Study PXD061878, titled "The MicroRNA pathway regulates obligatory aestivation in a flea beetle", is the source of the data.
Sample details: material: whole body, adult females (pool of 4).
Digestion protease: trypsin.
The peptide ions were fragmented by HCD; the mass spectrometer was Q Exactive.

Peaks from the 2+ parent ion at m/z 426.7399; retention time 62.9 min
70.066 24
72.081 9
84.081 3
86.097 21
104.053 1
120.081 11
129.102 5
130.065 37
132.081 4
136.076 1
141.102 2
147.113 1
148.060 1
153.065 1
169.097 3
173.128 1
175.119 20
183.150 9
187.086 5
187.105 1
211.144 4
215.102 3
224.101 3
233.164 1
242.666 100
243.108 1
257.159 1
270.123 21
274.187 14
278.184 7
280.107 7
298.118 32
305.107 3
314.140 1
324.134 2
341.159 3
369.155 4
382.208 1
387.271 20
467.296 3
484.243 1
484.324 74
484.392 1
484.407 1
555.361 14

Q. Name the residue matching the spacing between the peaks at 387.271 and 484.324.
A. With a residue mass of 97.053, proline (P) matches the gap of 97.053.

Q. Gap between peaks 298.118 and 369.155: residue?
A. Between the peaks lies a gap of 71.037, matching alanine (A), for which the residue mass is 71.037.

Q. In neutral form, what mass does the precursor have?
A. 851.465 Da, i.e. (m/z − 1.00728) × 2.

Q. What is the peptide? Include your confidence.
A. (-17.03)-QWAPLVR, probability 99%

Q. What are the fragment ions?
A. 70.066 -> P immonium, 72.081 -> V immonium, 86.097 -> L/I immonium, 141.102 -> internal AP-CO, 169.097 -> internal AP, 175.119 -> y_1, 183.150 -> internal PL-CO, 211.144 -> internal PL, 242.666 -> y_4²⁺, 257.159 -> y_2-NH3, 270.123 -> a_2, 274.187 -> y_2, 278.184 -> y_5²⁺, 280.107 -> b_2-H2O, 298.118 -> b_2, 341.159 -> a_3, 369.155 -> b_3, 387.271 -> y_3, 467.296 -> y_4-NH3, 484.324 -> y_4, 555.361 -> y_5

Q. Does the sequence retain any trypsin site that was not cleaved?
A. None.

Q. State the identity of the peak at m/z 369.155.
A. For m/z 369.155, the assignment is b_3: the first 3 residues (QWA), charge 1+.